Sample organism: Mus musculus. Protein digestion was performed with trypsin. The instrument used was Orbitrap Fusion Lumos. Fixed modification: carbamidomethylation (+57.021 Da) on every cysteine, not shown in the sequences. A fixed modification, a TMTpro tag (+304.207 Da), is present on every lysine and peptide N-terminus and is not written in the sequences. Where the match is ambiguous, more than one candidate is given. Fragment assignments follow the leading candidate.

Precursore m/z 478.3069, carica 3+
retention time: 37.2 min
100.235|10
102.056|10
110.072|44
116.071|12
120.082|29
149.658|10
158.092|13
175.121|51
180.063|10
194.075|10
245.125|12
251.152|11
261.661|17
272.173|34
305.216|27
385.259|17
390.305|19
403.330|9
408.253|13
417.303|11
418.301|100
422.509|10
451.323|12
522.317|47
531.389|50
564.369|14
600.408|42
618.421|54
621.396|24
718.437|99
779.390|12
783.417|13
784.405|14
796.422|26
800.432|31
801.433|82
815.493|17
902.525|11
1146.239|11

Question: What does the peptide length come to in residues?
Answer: It contains 10 residues.

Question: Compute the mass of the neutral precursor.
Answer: 1431.899 Da; that is (m/z − 1.00728) times 3.

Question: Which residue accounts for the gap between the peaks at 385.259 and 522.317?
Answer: Subtraction gives 137.058, which matches the residue mass of histidine (H) (137.059).

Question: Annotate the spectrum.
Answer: y1 = 175.121, y2 = 272.173, y3 = 385.259, y4 = 522.317, y4++ = 261.661, y5 = 621.396, y6 = 718.437, y7 = 815.493, y7++ = 408.253, y8 = 902.525, b1 = 418.301, b2 = 531.389, b3 = 618.421, y1-NH3 = 158.092, b3-H2O = 600.408, a1 = 390.305, int HL = 251.152, immonium H = 110.072, whole tag = 305.216

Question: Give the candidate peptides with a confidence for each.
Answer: LISPPVHLPR
Est. probability: 0.99

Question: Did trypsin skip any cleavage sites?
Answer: The peptide contains none.

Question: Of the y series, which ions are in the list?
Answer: y1, y2, y3, y4, y5, y6, y7 and y8.

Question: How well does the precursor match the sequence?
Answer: The error is +7.1 ppm relative to the theoretical m/z of 478.3035.